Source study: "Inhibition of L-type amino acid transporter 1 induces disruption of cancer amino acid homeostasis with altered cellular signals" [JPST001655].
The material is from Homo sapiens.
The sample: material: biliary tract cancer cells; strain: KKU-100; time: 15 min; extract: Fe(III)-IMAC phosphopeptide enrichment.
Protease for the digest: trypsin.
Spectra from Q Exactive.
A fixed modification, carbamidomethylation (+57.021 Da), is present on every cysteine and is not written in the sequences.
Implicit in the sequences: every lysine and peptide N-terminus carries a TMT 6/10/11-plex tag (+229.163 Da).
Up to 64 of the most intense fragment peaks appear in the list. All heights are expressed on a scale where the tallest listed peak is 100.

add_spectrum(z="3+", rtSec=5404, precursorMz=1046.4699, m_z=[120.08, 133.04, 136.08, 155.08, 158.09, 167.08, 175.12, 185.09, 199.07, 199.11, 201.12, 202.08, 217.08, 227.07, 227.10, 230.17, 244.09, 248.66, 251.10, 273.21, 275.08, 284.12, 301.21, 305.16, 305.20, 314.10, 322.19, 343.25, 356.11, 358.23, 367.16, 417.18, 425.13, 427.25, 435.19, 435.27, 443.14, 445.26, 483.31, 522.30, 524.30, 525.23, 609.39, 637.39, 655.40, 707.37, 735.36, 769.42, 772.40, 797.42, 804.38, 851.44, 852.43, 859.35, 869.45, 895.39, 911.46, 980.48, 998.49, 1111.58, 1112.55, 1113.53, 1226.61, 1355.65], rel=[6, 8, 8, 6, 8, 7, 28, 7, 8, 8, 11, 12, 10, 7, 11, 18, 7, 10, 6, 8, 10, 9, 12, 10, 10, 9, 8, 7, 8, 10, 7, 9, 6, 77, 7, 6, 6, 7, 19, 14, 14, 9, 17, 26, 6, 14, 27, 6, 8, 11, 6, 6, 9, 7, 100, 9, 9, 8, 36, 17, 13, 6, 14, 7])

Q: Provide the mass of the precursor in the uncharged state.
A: It comes to 3136.388 Da, via (m/z − 1.00728) × 3.

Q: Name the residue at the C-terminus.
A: Arginine, i.e. R.

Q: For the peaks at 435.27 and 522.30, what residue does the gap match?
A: A gap of 87.03 fits serine (S), residue mass 87.03.

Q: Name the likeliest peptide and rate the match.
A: AGS(ph)PLCNSNLQDSEEDIEPSYSLFR, 99%

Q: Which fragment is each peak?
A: {"175.12": "y1", "322.19": "y2", "435.27": "y3", "522.30": "y4", "772.40": "y6", "869.45": "y7", "998.49": "y8", "1111.58": "y9", "1226.61": "y10", "1355.65": "y11", "301.21": "b1", "358.23": "b2", "525.23": "b3", "735.36": "b5", "895.39": "b6", "158.09": "y1-NH3", "305.16": "y2-NH3", "851.44": "y7-H2O", "852.43": "y7-NH3", "980.48": "y8-H2O", "427.25": "b3-H3PO4", "524.30": "b4-H3PO4", "637.39": "b5-H3PO4", "797.42": "b6-H3PO4", "911.46": "b7-H3PO4", "273.21": "a1", "707.37": "a5", "167.08": "int PS-H2O", "185.09": "int PS", "199.07": "int SE-H2O", "199.11": "int EP-CO", "201.12": "int SL", "202.08": "int NS", "217.08": "int SE", "227.10": "int EP", "244.09": "int QD", "251.10": "int SY", "275.08": "int CN", "435.19": "int PSYS", "120.08": "Imm-F", "133.04": "Imm-C(cam)", "136.08": "Imm-Y", "230.17": "intact tag"}

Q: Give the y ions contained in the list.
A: y1, y2, y3, y4, y6, y7, y8, y9, y10 and y11.